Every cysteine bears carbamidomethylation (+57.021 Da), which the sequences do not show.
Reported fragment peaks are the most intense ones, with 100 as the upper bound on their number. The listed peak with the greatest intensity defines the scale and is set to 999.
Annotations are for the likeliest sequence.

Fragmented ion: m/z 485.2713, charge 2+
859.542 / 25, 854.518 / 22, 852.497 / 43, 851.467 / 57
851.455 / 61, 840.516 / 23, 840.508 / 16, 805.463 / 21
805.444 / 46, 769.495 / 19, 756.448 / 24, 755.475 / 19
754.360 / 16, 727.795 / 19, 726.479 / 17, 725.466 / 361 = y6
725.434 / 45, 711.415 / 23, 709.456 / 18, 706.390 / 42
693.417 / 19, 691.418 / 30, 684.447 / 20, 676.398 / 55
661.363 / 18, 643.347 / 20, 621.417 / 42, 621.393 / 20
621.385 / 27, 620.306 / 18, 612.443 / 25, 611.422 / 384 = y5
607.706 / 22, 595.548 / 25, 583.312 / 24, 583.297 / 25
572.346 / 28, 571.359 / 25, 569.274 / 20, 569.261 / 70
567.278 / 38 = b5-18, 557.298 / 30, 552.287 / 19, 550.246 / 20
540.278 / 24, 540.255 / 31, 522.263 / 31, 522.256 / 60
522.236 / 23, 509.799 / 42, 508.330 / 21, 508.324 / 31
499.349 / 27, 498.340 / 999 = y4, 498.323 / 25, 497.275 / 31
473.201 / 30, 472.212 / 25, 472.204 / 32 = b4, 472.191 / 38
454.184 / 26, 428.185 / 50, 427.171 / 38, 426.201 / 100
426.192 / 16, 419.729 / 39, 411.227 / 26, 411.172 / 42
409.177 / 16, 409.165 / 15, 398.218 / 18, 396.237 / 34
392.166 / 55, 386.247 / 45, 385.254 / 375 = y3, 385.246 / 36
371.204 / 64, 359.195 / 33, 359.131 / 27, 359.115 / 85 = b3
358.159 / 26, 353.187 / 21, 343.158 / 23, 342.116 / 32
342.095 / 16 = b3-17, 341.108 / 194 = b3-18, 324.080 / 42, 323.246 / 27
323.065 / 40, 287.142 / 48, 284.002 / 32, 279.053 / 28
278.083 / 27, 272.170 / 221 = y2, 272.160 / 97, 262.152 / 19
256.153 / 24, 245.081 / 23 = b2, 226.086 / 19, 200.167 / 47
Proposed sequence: EDNLLIPR (99%)
PTMs: none
Chemical formula: C42H72N12O14
Calculated mass: 968.5291 Da
Precursor mass error: -1.1 ppm
Species: Candidatus Lokiarchaeum
Neutral mass: 968.528 Da
Order not shown by the fragments: E1-D2, P7-R8

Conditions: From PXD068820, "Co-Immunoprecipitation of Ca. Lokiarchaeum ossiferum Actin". Derived from Candidatus Lokiarchaeum ossiferum. The proteins were cleaved with trypsin. Acquisition instrument: timsTOF HT.